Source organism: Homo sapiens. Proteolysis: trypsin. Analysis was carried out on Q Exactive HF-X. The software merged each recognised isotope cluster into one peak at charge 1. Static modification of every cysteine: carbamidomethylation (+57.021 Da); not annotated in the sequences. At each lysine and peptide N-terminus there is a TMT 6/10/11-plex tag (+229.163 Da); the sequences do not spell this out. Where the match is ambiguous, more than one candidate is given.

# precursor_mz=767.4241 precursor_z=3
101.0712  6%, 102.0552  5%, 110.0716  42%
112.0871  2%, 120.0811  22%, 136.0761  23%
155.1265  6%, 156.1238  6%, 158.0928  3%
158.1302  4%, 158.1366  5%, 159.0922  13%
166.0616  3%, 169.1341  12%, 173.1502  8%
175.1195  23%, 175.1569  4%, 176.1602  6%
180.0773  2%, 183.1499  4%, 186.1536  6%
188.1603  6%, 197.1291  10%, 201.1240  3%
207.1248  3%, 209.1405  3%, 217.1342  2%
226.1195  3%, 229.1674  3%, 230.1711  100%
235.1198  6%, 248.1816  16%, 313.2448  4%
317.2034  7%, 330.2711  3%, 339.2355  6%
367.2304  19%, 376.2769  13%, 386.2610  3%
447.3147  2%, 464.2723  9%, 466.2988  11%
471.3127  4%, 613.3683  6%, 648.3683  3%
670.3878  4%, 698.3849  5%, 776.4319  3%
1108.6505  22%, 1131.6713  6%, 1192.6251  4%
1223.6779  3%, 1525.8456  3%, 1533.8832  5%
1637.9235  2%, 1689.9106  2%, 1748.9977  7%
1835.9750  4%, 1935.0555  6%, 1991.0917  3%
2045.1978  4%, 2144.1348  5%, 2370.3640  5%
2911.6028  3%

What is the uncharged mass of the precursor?
2299.250 Da, i.e. (m/z − 1.00728) × 3.

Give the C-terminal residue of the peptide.
It is arginine (R).

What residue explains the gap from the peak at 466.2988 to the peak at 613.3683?
The spacing of 147.0695 matches phenylalanine (F), whose residue mass is 147.0684.

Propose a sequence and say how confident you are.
{"HVFYSTIDWNKLYR": "99%"}

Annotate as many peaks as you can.
110.0716: imm(H)
112.0871: imm(R-NH3)
120.0811: imm(F)
136.0761: imm(Y)
158.0928: y1-NH3
159.0922: imm(W)
175.1195: y1
230.1711: cleaved tag
339.2355: a1
367.2304: b1
466.2988: b2
613.3683: b3
776.4319: b4
1108.6505: y6
1192.6251: b8
1223.6779: y7

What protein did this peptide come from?
Ribosomal protein S6 kinase alpha-1 (RPS6KA1, Q15418), residues 318 to 331.

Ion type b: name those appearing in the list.
b1, b2, b3, b4 and b8.

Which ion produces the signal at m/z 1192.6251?
For m/z 1192.6251, the assignment is b8: the first 8 residues (HVFYSTID), charge 1+.

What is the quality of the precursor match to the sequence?
Referenced to the computed m/z of 767.4246, the error is -0.6 ppm.